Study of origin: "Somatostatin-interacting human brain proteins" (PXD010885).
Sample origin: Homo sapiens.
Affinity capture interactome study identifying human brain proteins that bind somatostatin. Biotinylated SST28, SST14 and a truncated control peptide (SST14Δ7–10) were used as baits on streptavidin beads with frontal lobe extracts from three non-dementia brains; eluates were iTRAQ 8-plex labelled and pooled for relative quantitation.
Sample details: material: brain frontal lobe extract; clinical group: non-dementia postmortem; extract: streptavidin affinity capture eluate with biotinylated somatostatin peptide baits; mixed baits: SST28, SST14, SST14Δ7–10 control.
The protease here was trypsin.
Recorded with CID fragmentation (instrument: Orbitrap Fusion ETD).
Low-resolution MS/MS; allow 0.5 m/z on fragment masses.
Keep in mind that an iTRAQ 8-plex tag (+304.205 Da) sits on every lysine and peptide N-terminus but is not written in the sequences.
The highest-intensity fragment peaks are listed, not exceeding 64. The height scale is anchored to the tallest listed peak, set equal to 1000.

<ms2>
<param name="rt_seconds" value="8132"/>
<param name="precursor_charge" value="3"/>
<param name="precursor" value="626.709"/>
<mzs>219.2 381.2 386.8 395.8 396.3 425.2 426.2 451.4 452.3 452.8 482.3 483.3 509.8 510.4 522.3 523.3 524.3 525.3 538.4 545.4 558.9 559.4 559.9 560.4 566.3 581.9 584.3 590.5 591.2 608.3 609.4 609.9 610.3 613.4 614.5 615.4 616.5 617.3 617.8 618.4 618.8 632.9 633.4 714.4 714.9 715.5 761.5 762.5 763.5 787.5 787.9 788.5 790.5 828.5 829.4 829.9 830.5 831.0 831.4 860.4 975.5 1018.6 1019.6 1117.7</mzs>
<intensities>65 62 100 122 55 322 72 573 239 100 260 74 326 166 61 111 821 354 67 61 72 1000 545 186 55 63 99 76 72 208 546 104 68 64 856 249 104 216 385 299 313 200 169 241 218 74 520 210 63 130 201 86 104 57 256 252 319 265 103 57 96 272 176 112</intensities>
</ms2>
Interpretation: SVVTVIDVFYK
Est. probability: 90%
Modifications: only the fixed ones
Molecular formula: C75[13C]14H144N18[15N]2O23
Calculated monoisotopic mass: 1877.1124 Da
Explained intensity: 39%
Organism: Homo sapiens
Order not fixed by the main ion series: S1-V3, T4-V5
Interpreted peaks: 381.2: y3(2+) | 386.8: b5-H2O(2+) | 395.8: b5(2+) | 451.4: y1 | 509.8: b7(2+) | 559.4: b8(2+) | 590.5: b3 | 614.5: y2 | 615.4: y2+i | 632.9: b9(2+) | 714.4: b10(2+) | 761.5: y3 | 762.5: y3+i | 790.5: b5 | 860.4: y4 | 975.5: y5 | 1018.6: b7 | 1019.6: b7+i | 1117.7: b8